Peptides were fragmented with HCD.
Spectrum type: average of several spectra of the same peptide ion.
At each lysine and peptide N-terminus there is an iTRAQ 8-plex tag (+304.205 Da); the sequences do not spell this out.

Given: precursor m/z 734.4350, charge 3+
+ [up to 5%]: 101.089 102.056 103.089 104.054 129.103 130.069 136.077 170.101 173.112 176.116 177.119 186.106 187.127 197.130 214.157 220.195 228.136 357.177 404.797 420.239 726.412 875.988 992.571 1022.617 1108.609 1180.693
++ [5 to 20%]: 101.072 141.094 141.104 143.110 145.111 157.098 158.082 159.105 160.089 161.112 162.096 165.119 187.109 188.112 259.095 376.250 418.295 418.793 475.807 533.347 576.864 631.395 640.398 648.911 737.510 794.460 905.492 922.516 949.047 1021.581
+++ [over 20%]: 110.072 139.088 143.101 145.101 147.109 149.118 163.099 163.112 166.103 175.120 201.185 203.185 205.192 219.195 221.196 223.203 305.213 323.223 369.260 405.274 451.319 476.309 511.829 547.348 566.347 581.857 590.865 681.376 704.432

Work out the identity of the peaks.
101.072 imm(Q), 305.213 tag ion, 357.177 int. QLD, 369.260 b1++, 418.793 b2++, 451.319 y1, 476.309 b3++, 511.829 b4++, 547.348 b5++, 566.347 y2, 581.857 b6-H2O++, 590.865 b6++, 631.395 b7-H2O++, 640.398 b7++, 681.376 y3, 704.432 b8++, 737.510 b1, 794.460 y4, 875.988 b11++, 905.492 y5-NH3, 922.516 y5, 1021.581 y6, 1108.609 y7, 1180.693 b6

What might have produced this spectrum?
#1 KVDAASVQLDDK, near certain

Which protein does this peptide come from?
Uncharacterized protein YgiM (ygiM, P0ADT8), residues 154 to 165.

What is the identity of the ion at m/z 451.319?
m/z 451.319 is due to y1, that is, the last residue (K), charge 1+.

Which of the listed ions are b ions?
b1, b2, b3, b4, b5, b6, b7, b8 and b11.

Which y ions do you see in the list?
y1, y2, y3, y4, y5, y6 and y7.